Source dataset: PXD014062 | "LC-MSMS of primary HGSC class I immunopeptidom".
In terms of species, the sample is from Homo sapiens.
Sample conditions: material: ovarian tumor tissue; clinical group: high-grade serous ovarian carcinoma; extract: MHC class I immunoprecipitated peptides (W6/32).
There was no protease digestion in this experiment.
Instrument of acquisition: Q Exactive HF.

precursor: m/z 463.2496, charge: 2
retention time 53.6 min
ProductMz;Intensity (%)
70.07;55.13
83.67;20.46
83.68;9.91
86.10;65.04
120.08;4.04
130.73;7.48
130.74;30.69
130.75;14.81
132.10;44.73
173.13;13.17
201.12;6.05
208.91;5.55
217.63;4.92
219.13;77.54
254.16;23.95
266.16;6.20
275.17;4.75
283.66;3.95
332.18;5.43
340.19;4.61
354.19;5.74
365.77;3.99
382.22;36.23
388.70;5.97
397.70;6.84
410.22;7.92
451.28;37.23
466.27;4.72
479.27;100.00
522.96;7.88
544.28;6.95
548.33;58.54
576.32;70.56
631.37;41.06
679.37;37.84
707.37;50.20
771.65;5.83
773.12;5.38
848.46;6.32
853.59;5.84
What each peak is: 132.10: y1 +L; 219.13: y2 +S; 544.28: y5 +PPM; 254.16: b2 +PR; 382.22: b3 +Q; 479.27: b4 +P; 576.32: b5 +P; 707.37: b6 +M; 354.19: b6++; 397.70: b7++ +S; 201.12: y2-H2O; 388.70: b7-H2O++; 451.28: a4; 548.33: a5; 679.37: a6; 70.07: imm. P; 86.10: imm. L/I
Peptide: PRQPPMSL
P(correct): 0.99
Modifications: none; Formula: C40H68N12O11S; Theoretical neutral mass: 924.4851 Da; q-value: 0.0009; Protein match: Protein flightless-1 homolog (FLII, Q13045); Location: 883-890; Species: Homo sapiens; Measured neutral mass: 924.485 Da; Order not fixed by the main ion series: P1-R2